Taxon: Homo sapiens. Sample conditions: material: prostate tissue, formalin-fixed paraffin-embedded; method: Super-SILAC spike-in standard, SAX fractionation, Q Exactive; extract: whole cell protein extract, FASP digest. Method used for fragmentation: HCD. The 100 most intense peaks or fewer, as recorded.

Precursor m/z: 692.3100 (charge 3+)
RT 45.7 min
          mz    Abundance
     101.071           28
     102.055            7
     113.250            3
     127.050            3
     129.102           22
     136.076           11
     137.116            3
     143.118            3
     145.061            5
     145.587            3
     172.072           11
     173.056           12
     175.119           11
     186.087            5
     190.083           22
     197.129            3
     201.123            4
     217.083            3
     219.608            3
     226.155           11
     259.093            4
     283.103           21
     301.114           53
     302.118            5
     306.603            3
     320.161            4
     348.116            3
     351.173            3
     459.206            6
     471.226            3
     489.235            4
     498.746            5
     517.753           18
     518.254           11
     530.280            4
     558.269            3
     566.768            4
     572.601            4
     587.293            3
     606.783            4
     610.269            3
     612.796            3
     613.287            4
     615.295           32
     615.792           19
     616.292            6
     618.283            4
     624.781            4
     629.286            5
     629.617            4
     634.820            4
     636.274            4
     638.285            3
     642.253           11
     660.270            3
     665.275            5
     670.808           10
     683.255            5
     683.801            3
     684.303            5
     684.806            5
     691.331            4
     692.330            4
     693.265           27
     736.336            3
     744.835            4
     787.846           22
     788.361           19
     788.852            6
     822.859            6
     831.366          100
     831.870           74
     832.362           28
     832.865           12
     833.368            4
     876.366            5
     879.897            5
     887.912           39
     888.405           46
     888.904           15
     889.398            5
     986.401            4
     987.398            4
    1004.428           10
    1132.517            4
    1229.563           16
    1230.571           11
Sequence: N[+0.9840]GQISSEEPKQEEEREQG
Reliability: 95%
Next best: NGQ[+0.9840]ISSEEPKQEEEREQG, probability 5%
Positional isomers that this scan does not fully resolve.
Mods: deamidation on N1
Protein: Caldesmon (CALD1, Q05682)
Protein positions: 230-247
Taxon: Homo sapiens
Residues the ladder does not order: N1-G2, S6-E8, R15-G18
Matched peaks for the leading candidate: [(489.235, "y4"), (618.283, "y5"), (876.366, "y7"), (1004.428, "y8"), (1132.517, "y9"), (566.768, "y9^2+"), (1229.563, "y10"), (615.295, "y10^2+"), (787.846, "y13^2+"), (831.366, "y14^2+"), (887.912, "y15^2+"), (173.056, "b2"), (301.114, "b3"), (186.087, "y2-H2O"), (471.226, "y4-H2O"), (986.401, "y8-H2O"), (606.783, "y10-NH3^2+"), (670.808, "y11-H2O^2+"), (822.859, "y14-NH3^2+"), (283.103, "b3-H2O"), (145.061, "a2"), (201.123, "internal IS"), (217.083, "internal SE"), (226.155, "internal PK"), (259.093, "internal EE"), (101.071, "imm Q"), (102.055, "imm E"), (302.118, "b3 isotope"), (615.792, "y10^2+ isotope"), (616.292, "y10^2+ 2nd isotope"), (831.870, "y14^2+ isotope"), (987.398, "y8-H2O isotope"), (1230.571, "y10 isotope")]